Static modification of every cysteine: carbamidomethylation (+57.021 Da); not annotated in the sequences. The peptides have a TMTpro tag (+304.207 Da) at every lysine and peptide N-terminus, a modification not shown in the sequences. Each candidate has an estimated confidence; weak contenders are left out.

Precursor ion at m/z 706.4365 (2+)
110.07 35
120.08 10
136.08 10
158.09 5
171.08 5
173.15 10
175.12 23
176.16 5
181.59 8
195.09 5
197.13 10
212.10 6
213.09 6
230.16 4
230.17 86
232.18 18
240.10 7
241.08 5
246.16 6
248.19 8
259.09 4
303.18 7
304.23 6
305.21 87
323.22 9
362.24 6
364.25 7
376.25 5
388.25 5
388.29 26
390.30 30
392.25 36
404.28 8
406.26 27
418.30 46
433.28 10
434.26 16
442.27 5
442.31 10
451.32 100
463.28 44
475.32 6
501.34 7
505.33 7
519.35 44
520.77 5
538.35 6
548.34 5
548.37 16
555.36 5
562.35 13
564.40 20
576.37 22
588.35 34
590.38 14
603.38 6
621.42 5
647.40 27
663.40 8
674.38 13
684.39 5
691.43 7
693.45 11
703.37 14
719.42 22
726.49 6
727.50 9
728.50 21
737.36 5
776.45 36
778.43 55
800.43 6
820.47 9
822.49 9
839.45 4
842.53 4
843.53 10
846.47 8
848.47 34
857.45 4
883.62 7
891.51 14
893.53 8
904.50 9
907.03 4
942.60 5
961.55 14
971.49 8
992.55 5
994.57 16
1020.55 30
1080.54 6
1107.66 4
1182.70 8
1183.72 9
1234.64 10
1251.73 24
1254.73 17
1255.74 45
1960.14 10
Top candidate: ITAEELK
Confidence in the match: 40%
Other candidates: LTAEELK (prob. 40%); ITAEEIK (prob. 15%)
Measured neutral mass: 1410.858 Da
Interpreted peaks (first sequence):
- 305.21: intact tag
- 390.30: a1
- 418.30: b1
- 451.32: y1
- 501.34: b2-H2O
- 519.35: b2
- 564.40: y2
- 590.38: b3
- 691.43: a4
- 693.45: y3
- 719.42: b4
- 820.47: a5
- 822.49: y4
- 848.47: b5
- 893.53: y5
- 961.55: b6
- 994.57: y6

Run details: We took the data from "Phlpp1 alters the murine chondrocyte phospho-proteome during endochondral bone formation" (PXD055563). Sample from Mus musculus. Sample details: material: chondrocytes; extract: total protein (unenriched); fraction: 04. The proteins underwent trypsin digestion. The instrument was Orbitrap Fusion Lumos.